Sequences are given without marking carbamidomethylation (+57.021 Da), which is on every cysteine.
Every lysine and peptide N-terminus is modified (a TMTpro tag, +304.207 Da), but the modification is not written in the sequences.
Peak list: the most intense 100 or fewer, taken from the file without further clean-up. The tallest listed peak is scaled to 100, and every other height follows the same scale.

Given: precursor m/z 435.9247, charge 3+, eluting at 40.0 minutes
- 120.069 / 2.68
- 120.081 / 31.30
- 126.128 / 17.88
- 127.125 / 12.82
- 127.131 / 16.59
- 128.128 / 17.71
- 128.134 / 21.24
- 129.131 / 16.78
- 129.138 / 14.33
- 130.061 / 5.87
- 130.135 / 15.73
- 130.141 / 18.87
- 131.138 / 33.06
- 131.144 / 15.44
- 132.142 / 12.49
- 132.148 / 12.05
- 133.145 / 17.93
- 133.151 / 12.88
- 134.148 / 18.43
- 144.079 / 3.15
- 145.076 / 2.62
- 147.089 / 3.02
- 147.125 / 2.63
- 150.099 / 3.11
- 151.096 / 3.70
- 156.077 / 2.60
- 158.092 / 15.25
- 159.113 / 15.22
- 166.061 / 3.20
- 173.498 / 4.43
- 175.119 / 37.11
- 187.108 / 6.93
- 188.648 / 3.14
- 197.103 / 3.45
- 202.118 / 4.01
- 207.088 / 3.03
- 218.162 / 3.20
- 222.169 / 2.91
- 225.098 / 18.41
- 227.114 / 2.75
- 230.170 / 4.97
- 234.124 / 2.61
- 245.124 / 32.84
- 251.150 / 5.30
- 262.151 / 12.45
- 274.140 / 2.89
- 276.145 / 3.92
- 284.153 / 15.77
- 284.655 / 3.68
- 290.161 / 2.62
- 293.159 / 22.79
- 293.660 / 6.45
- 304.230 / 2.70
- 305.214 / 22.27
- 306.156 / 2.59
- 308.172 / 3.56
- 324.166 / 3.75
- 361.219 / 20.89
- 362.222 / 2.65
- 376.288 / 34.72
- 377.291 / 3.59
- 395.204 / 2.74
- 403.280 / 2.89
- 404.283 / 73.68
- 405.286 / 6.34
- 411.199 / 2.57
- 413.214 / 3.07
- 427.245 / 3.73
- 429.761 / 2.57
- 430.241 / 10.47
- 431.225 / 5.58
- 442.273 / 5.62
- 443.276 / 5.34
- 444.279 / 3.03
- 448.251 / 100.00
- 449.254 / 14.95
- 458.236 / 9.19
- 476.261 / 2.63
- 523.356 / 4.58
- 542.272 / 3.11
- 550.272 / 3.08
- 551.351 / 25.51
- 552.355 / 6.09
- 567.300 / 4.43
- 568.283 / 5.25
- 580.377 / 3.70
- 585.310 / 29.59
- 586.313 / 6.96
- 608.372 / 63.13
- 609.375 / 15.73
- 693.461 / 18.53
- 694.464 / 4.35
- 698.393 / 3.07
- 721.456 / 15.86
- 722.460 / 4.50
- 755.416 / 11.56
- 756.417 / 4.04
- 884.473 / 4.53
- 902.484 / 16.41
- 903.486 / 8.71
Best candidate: VFGLHSVSR, probability 0.99
Modifications: only the fixed ones
Error: -0.2 ppm
Share of listed intensity explained: 91%
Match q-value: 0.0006
Protein's organism: Rattus norvegicus
Neutral mass: 1304.752 Da
Order not shown by the fragments: none
Fragment ions: 175.119 y1, 262.151 y2, 361.219 y3, 448.251 y4, 585.310 y5, 293.159 y5++, 698.393 y6, 755.416 y7, 902.484 y8, 404.283 b1, 551.351 b2, 608.372 b3, 721.456 b4, 429.761 b5++, 158.092 y1-NH3, 245.124 y2-NH3, 430.241 y4-H2O, 431.225 y4-NH3, 567.300 y5-H2O, 568.283 y5-NH3, 284.153 y5-H2O++, 884.473 y8-H2O, 376.288 a1, 523.356 a2, 580.377 a3, 693.461 a4, 159.113 internal SV-CO, 187.108 internal SV, 197.103 internal HS-CO, 207.088 internal HS-H2O, 225.098 internal HS, 251.150 internal LH, 274.140 internal SVS, 306.156 internal HSV-H2O, 308.172 internal GLH, 324.166 internal HSV, 395.204 internal GLHS, 411.199 internal HSVS, 120.081 imm(F), 305.214 cleaved tag, 126.128 reporter, 127.125 reporter, 127.131 reporter, 128.128 reporter, 128.134 reporter, 129.131 reporter, 129.138 reporter, 130.135 reporter, 130.141 reporter, 131.138 reporter, 131.144 reporter, 132.142 reporter, 132.148 reporter, 133.145 reporter, 133.151 reporter, 134.148 reporter, 284.655 y5-H2O++ iso1, 293.660 y5++ iso1, 362.222 y3 iso1, 377.291 a1 iso1, 405.286 b1 iso1, 449.254 y4 iso1, 552.355 b2 iso1, 586.313 y5 iso1, 609.375 b3 iso1, 694.464 a4 iso1, 722.460 b4 iso1, 756.417 y7 iso1, 903.486 y8 iso1

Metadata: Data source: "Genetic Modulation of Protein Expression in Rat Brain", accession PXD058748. The sample is from Rattus norvegicus. Digest: trypsin. Note that the data were acquired on Orbitrap Fusion with HCD fragmentation.